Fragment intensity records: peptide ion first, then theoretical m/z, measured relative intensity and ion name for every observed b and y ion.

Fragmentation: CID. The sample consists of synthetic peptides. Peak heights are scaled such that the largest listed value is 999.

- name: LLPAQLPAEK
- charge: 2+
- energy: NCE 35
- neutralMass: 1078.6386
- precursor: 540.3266
peak_mz,I(rel),annotation
227.175,40,b2
427.243,999,y8^2
444.245,30,y4
557.329,10,y5
636.408,20,b6
685.388,10,y6
853.478,160,y8

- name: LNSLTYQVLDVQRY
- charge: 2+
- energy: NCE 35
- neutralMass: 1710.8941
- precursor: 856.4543
peak_mz,I(rel),annotation
315.166,40,b3
338.182,160,y2
428.250,20,b4
466.241,330,y3
510.777,40,y8^2
529.298,30,b5
565.309,310,y4
680.336,999,y5
692.361,90,b6
699.375,20,y11^2
742.891,50,y12^2
765.917,689,b13^2
793.420,629,y6
799.912,10,y13^2
820.420,80,b7
892.489,350,y7
919.488,160,b8
1020.547,330,y8
1032.572,240,b9
1147.599,190,b10
1183.611,350,y9
1246.668,180,b11
1284.658,310,y10
1374.726,130,b12
1397.742,40,y11
1484.774,70,y12

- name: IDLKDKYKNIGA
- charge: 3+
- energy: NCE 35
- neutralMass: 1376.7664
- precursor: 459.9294
peak_mz,I(rel),annotation
147.076,30,y2
229.118,150,b2
235.652,20,b4^2
333.184,10,y6^2
342.202,20,b3
357.213,20,b6^2
397.232,210,y7^2
438.745,70,b7^2
502.298,90,y5
518.793,140,y9^2
559.814,20,b9^2
575.335,979,y10^2
585.324,100,b5
616.356,70,b10^2
632.848,999,y11^2
644.867,20,b11^2
793.457,50,y7
876.483,10,b7

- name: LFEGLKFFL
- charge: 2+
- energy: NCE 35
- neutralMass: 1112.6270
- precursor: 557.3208
peak_mz,I(rel),annotation
261.160,70,b2
277.670,20,y4^2
279.170,579,y2
390.202,40,b3
418.239,60,b7^2
426.239,420,y3
427.245,110,y7^2
447.224,20,b4
491.773,729,b8^2
500.779,420,y8^2
560.308,20,b5
688.403,639,b6
724.439,50,y6
835.471,999,b7
853.482,120,y7
982.540,849,b8
1000.550,30,y8

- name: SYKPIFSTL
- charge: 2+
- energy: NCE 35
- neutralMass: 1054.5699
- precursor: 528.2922
peak_mz,I(rel),annotation
233.150,500,y2
251.103,250,b2
320.182,250,y3
379.198,500,b3
462.745,874,b8^2
467.250,375,y4
589.334,624,b5
677.387,999,y6
736.403,749,b6
805.482,749,y7
823.435,749,b7
924.483,749,b8

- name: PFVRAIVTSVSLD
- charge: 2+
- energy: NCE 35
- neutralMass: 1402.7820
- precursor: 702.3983
peak_mz,I(rel),annotation
245.128,51,b2
247.129,31,y2
334.161,175,y3
344.197,21,b3
392.247,31,b7^2
433.229,41,y4
442.771,72,b8^2
486.287,82,b9^2
500.298,113,b4
520.261,185,y5
530.803,124,y10^2
535.821,196,b10^2
571.335,175,b5
579.338,227,b11^2
580.338,21,y11^2
621.309,700,y6
635.880,979,b12^2
684.419,989,b6
720.377,134,y7
783.488,536,b7
833.461,21,y8
884.535,144,b8
904.499,41,y9
971.567,93,b9
1060.600,31,y10
1070.636,999,b10
1157.668,103,b11
1159.668,144,y11
1306.737,10,y12

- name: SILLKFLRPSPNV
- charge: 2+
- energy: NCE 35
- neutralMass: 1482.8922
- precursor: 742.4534
peak_mz,I(rel),annotation
314.207,270,b3
329.182,280,y3
391.730,10,y7^2
416.214,50,y4
427.292,130,b4
486.324,30,b8^2
513.267,310,y5
529.311,150,y9^2
555.386,70,b5
578.366,30,b10^2
585.853,230,y10^2
626.892,20,b11^2
642.395,390,y11^2
669.368,549,y6
683.914,230,b12^2
698.937,70,y12^2
702.455,180,b6
782.452,330,y7
815.539,150,b7
929.520,999,y8
971.640,539,b8
1057.615,460,y9
1068.693,20,b9
1155.725,60,b10
1170.699,90,y10
1283.783,30,y11

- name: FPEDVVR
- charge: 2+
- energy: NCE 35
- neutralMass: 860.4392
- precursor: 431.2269
peak_mz,I(rel),annotation
175.119,30,y1
245.128,80,b2
274.187,30,y2
357.693,999,y6^2
373.256,40,y3
374.171,60,b3
488.283,80,y4
489.198,50,b4
617.325,280,y5
714.378,120,y6

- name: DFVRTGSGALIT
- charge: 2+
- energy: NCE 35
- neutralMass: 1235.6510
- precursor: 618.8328
peak_mz,I(rel),annotation
233.150,30,y2
263.103,10,b2
446.220,10,b9^2
487.785,20,y10^2
502.762,250,b10^2
518.272,30,b4
559.304,999,b11^2
561.324,20,y6
676.341,10,b6
719.393,20,y8
763.373,10,b7
875.495,20,y9
891.432,60,b9
1004.516,250,b10
1117.600,20,b11

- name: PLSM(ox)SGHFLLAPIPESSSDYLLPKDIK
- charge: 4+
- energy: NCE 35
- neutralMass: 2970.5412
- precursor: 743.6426
peak_mz,I(rel),annotation
260.197,70,y2
298.176,10,b3
357.231,10,y6^2
363.666,60,b7^2
375.224,10,y3
426.903,10,y11^3
437.200,170,b8^2
445.212,10,b4
455.914,10,y12^3
493.742,160,b9^2
495.305,30,y8^2
531.279,80,y14^3
532.244,40,b5
550.284,330,b10^2
552.819,10,y9^2
568.973,30,y15^3
585.802,300,b11^2
589.265,20,b6
596.335,20,y10^2
600.372,130,y5
601.324,110,y16^3
625.003,60,y17^3
634.329,110,b12^2
639.851,40,y11^2
662.698,70,y18^3
683.367,40,y12^2
690.871,160,b13^2
700.393,50,y19^3
713.456,80,y6
726.324,210,b7
747.888,20,y13^2
795.102,30,y21^3
796.414,689,y14^2
803.919,60,b15^2
814.109,40,y22^3
826.540,30,y7
843.120,60,y23^3
847.435,30,b16^2
852.956,50,y15^2
866.449,40,b24^3
873.392,50,b8
890.951,40,b17^2
892.131,20,y24^3
901.483,999,y16^2
904.791,140,b25^3
921.142,310,y25^3
934.467,40,b18^2
937.001,300,y17^2
942.486,50,b26^3
958.837,60,y26^3
986.476,60,b9
989.603,40,y8
991.980,50,b19^2
993.543,240,y18^2
1050.085,90,y19^2
1073.512,50,b20^2
1099.560,50,b10
1104.630,10,y9
1123.620,30,y20^2
1130.054,30,b21^2
1170.598,150,b11
1186.596,40,b22^2
1380.734,20,b13
1591.821,10,y14

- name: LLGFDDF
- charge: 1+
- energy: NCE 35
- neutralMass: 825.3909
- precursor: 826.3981
peak_mz,I(rel),annotation
281.113,80,y2
284.197,90,b3
396.140,100,y3
431.265,240,b4
543.209,280,y4
546.292,869,b5
600.230,809,y5
661.319,999,b6
713.314,230,y6

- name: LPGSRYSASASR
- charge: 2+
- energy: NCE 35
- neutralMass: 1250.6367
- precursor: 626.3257
peak_mz,I(rel),annotation
381.201,91,b7^2
416.719,91,b8^2
420.220,182,y4
460.235,182,b9^2
491.257,182,y5
492.746,363,y9^2
495.754,182,b10^2
511.299,272,b5
521.257,726,y10^2
569.784,818,y11^2
578.289,545,y6
674.362,91,b6
741.353,999,y7
761.394,182,b7
832.431,182,b8
919.463,272,b9
990.500,363,b10
1041.507,182,y10
1077.532,636,b11